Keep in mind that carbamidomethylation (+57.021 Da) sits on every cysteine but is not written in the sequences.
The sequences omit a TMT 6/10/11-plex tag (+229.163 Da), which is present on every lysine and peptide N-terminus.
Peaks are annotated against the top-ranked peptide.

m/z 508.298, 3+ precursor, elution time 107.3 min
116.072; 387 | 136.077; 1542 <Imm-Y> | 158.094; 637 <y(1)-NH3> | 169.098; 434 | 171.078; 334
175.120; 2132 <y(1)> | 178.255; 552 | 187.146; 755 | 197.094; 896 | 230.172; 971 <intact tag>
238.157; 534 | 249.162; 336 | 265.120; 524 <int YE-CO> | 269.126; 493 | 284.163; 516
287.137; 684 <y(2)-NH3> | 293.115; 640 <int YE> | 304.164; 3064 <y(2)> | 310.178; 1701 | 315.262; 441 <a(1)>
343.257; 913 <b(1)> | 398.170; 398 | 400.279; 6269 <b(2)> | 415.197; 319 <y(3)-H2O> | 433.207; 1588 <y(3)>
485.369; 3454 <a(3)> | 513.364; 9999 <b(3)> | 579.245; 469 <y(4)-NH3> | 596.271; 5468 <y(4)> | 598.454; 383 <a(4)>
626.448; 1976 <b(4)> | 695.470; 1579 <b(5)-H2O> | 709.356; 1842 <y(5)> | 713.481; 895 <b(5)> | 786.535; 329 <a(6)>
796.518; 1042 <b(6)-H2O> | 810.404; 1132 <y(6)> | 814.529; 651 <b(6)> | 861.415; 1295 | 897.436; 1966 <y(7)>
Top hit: LGIISTLYEER [secure, 99%]
Calculated monoisotopic mass: 1521.8605 Da; Matched intensity: 86%; Cleavages seen: 10 of 10; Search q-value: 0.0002

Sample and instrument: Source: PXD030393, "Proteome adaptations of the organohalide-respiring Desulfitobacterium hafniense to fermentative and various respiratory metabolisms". The sample material stems from Desulfitobacterium hafniense DCB-2. The sample: strain: DCB-2; material: cells; extract: OFF-Gel peptide fraction; fraction: 02. The digesting enzyme was trypsin. Precursors were fragmented using HCD; instrument: Orbitrap Fusion Lumos.